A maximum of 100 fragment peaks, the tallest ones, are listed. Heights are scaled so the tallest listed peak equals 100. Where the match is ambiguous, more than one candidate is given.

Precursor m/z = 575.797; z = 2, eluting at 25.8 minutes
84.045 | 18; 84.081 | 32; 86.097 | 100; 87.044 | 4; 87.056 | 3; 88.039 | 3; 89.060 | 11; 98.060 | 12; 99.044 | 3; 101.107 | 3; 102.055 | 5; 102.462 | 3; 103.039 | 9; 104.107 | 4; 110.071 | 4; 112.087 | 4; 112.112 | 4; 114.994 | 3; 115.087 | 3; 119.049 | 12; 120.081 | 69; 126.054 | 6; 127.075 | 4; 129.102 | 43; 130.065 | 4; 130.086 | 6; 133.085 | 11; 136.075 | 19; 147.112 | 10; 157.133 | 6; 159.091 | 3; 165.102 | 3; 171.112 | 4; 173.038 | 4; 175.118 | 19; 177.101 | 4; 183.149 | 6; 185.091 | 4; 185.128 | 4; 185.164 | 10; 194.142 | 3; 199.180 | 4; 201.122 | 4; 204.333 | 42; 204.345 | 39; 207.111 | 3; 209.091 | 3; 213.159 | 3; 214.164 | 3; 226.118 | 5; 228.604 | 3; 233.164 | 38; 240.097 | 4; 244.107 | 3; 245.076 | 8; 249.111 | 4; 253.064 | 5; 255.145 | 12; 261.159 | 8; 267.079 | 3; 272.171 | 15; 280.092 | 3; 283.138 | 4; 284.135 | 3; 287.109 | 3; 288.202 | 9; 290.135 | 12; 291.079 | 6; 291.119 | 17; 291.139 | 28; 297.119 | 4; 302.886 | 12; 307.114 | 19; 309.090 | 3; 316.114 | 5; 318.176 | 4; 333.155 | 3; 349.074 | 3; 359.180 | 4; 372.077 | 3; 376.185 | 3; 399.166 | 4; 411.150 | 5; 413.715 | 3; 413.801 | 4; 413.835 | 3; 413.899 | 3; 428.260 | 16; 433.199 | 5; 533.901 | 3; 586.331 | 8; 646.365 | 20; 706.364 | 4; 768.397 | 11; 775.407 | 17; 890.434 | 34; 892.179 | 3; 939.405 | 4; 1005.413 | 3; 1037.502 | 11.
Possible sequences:
1) LFDQ(deam)AFGVPR: high
PTMs: deamidation on Q4
Molecular formula: C54H79N13O15
Explained intensity: 37%
Bonds covered: 7 of 9
Source protein: Heat shock protein beta-1 (Hspb1, P14602)
Protein positions: 29-38
Organism: Mus musculus
Precursor neutral mass: 1149.579 Da
Identified fragments:
175.118 → y1
272.171 → y2
428.260 → y4
646.365 → y6
775.407 → y7
890.434 → y8
1037.502 → y9
261.159 → b2
376.185 → b3
255.145 → y2-NH3
233.164 → a2
316.114 → int(DQ(deam)A)
86.097 → imm(L/I)
88.039 → imm(D)
112.087 → imm(R-NH3)
120.081 → imm(F)

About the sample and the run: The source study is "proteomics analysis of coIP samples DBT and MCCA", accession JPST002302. Sample from Mus musculus. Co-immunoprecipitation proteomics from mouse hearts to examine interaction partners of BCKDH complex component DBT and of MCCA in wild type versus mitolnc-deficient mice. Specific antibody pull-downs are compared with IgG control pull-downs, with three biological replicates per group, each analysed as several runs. Sample conditions: genotype: wild type; treatment: anti-MCCA antibody pull-down. Protein digestion was performed with trypsin. Fragment spectra were generated by HCD and measured on Q Exactive.